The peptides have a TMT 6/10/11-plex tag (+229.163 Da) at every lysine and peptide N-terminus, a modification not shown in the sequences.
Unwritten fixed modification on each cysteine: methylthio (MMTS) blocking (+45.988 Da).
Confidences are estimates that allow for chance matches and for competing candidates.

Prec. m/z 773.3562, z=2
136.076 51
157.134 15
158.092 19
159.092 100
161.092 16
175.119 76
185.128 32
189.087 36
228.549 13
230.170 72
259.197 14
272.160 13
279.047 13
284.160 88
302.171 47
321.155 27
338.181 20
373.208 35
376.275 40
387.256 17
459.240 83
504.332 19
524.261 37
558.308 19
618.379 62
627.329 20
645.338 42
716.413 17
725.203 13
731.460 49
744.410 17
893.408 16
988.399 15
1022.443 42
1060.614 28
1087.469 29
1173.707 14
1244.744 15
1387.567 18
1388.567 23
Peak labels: 175.12: y1 +R, 338.18: y2 +Y, 524.26: y3 +W, 988.40: y7, 1087.47: y8 +V, 459.24: b3 +GGD, 558.31: b4 +V, 645.34: b5 +S, 744.41: b6 +V, 893.41: b7 +C, 1022.44: b8 +E, 158.09: y1-NH3, 321.16: y2-NH3, 627.33: b5-H2O, 259.20: a1, 716.41: a6, 279.05: internal-CE, 136.08: immonium Y, 159.09: immonium W, 230.17: tag ion
Sequence: GGDVSVCEWYR
How sure: 99%
PTMs: only the fixed ones; Intensity explained: 55%; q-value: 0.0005; Protein match: Cytochrome c oxidase subunit 6B1 (UPK1A, A0A5F9D5E2); Residues: 48-58; Measured neutral mass: 1544.698 Da; Residues the ladder does not order: G1-D3

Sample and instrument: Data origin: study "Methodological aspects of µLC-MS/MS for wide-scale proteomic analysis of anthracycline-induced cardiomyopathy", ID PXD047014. The biological source of the sample is Oryctolagus cuniculus. Experimental condition: strain: New Zealand White; material: left ventricular myocardium; tmt channels: daunorubicin-treated and saline control, 3 animals each. The digestion used trypsin. Fragmentation: HCD; instrument: Q Exactive.